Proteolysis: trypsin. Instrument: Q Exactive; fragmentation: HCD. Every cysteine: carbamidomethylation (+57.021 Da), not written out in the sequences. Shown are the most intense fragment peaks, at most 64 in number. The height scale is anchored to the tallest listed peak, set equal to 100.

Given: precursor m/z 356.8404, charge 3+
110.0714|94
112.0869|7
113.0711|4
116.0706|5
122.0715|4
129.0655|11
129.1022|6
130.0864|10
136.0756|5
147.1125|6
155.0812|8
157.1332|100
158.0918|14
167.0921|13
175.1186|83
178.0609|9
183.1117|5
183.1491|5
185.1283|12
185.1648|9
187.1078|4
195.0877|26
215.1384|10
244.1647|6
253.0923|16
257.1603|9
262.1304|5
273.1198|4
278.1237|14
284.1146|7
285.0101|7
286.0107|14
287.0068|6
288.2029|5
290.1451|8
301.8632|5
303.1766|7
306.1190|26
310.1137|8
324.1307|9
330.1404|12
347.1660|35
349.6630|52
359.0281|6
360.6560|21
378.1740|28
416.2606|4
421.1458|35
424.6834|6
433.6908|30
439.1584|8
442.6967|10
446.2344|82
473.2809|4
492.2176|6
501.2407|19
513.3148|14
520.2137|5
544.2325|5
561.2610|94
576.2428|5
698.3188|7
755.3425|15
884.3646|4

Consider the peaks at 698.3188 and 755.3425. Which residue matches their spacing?
They sit 57.0237 apart, and that matches glycine (G) (residue mass 57.0215).

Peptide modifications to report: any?
The answer is no.

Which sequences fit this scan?
ALEGHDVGDR
Posterior probability: 0.99

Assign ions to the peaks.
110.0714: Imm-H
112.0869: Imm-R-NH3
157.1332: a2
158.0918: y1-NH3
167.0921: int(GH-CO)
175.1186: y1
185.1283: b2
195.0877: int(GH)
253.0923: int(HD)
273.1198: y2-NH3
290.1451: y2
306.1190: int(EGH-H2O)
310.1137: int(GHD)
324.1307: int(EGH)
330.1404: y3-NH3
347.1660: y3
349.6630: y6^2
378.1740: y7^2
433.6908: y8-H2O^2
439.1584: int(EGHD)
442.6967: y8^2
446.2344: y4
544.2325: y5-NH3
561.2610: y5
698.3188: y6
755.3425: y7

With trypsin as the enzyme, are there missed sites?
It has none.

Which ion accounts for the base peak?
That's a2 at m/z 157.1332, in other words the first 2 residues (AL), charge 1+, minus CO.

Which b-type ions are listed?
b2.

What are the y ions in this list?
y1, y2, y3, y4, y5, y6, y7 and y8.